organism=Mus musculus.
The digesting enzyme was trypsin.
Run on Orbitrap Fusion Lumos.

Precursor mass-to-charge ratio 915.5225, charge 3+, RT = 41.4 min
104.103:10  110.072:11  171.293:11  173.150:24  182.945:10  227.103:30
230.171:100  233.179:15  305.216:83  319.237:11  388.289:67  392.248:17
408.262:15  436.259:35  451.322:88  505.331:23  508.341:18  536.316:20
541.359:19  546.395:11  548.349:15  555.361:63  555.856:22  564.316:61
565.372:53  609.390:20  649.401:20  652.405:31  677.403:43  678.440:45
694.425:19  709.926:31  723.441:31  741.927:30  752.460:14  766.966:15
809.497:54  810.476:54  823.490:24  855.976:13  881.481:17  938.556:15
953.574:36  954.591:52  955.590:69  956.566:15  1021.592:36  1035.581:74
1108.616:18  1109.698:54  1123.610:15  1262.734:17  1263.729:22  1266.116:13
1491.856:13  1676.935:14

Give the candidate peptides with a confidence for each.
[+304.2071]-MQLK[+304.2071]PM[+15.9949]EINPEMLNK[+304.2071] (99%)

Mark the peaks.
intact tag 305.216; a1+ 408.262; b1+ 436.259; y1+ 451.322; a2+ 536.316; y2-NH3+ 548.349; b4++ 555.361; b2+ 564.316; y2+ 565.372; a3+ 649.401; b3+ 677.403; y3+ 678.440; b7++ 741.927; y4+ 809.497; y5+ 938.556; y6+ 1035.581; b4+ 1109.698; y8+ 1262.734; y8+ 13C 1263.729
Looks chimeric with: [+304.2071]-SIFASPESVTGK[+304.2071] (2+, m/z 916.03): b2+ 505.331; y3+ 609.390; b3+ 652.405; b4+ 723.441; b5+ 810.476; y7+ 1021.592; b8+ 1123.610